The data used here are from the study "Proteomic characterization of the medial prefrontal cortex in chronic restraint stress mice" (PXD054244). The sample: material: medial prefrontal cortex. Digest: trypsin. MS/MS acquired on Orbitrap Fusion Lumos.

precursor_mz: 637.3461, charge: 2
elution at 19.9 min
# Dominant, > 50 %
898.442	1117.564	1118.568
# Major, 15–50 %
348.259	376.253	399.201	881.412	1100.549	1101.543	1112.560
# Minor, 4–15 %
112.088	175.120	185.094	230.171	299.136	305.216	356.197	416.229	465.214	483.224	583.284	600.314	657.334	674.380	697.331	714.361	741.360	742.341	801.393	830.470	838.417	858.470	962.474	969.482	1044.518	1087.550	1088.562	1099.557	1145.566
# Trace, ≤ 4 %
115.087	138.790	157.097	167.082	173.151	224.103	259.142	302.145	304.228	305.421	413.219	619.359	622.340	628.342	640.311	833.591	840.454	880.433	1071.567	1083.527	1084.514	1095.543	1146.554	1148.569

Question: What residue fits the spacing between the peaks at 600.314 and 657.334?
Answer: The residue mass of glycine (G) is 57.021, which matches the gap of 57.020.

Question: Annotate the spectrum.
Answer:
- 175.120: y1 +R
- 416.229: y4 +PSG
- 600.314: y6 +PS
- 657.334: y7 +G
- 714.361: y8 +G
- 801.393: y9 +S
- 898.442: y10 +P
- 376.253: b1 +[+304.2071]-A
- 674.380: b5
- 858.470: b7 +PS
- 1099.557: b10 +PSG
- 302.145: y3-NH3
- 399.201: y4-NH3
- 583.284: y6-NH3
- 640.311: y7-NH3
- 697.331: y8-NH3
- 880.433: y10-H2O
- 881.412: y10-NH3
- 840.454: b7-H2O
- 348.259: a1
- 830.470: a7
- 628.342: precursor-H2O 2+
- 299.136: internal PSGG
- 483.224: internal PSGGPS
- 112.088: R-NH3 immonium
- 305.216: cleaved tag

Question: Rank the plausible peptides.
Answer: [+304.2071]-APSGGPSPSGR
Reliability: 99%

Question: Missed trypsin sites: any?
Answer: No missed sites.

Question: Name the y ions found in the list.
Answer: y1, y4, y6, y7, y8, y9 and y10.